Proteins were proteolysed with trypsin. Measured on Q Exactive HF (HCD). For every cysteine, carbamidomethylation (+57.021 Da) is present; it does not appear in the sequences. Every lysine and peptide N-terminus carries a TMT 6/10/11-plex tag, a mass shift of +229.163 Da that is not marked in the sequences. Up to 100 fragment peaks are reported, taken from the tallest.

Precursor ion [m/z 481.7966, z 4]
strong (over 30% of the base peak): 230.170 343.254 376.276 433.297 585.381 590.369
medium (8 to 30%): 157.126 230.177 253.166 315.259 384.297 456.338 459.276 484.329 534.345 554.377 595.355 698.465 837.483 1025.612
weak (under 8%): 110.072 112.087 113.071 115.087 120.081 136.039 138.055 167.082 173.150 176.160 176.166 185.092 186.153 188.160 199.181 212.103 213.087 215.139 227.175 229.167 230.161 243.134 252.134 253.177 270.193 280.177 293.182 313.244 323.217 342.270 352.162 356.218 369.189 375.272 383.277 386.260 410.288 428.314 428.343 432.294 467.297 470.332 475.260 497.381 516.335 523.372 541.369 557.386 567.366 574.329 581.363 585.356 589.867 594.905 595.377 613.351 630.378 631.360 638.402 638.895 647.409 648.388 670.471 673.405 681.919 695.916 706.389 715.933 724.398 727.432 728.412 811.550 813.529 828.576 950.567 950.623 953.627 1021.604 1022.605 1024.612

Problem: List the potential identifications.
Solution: ILELLRPDPNTGK
Assignment confidence: 99%

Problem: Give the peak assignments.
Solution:
immonium R-NH3	112.09
internal-PD-CO	185.09
internal-LL-CO	199.18
internal-PN	212.10
internal-PD	213.09
internal-LE-CO	215.14
internal-LL	227.18
intact tag	230.17
internal-LE	243.13
internal-LR	270.19
a1	315.26
b1	343.25
internal-LEL	356.22
internal-RPD	369.19
y1	376.28
internal-LLR	383.28
a2	428.34
y2	433.30
b2	456.34
b6^2	484.33
y3-H2O	516.34
y3	534.35
a3	557.39
b3-H2O	567.37
b8-H2O^2	581.36
b3	585.38
b8^2	590.37
y4-H2O	630.38
y4-NH3	631.36
b9^2	638.90
y4	648.39
a4	670.47
b10^2	695.92
b4	698.47
y5-H2O	727.43
y5-NH3	728.41
b5	811.55
b6-NH3	950.62

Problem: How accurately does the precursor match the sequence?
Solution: Taking 481.7962 as the calculated m/z, the error equals +0.7 ppm.

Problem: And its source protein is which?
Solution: Splicing factor 3B subunit 3 (SF3B3, Q15393), residues 37 to 49.

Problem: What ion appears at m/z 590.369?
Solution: The signal at m/z 590.369 corresponds to b8^2, namely the first 8 residues (ILELLRPD), charge 2+.

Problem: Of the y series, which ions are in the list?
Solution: y1, y2, y3 and y4.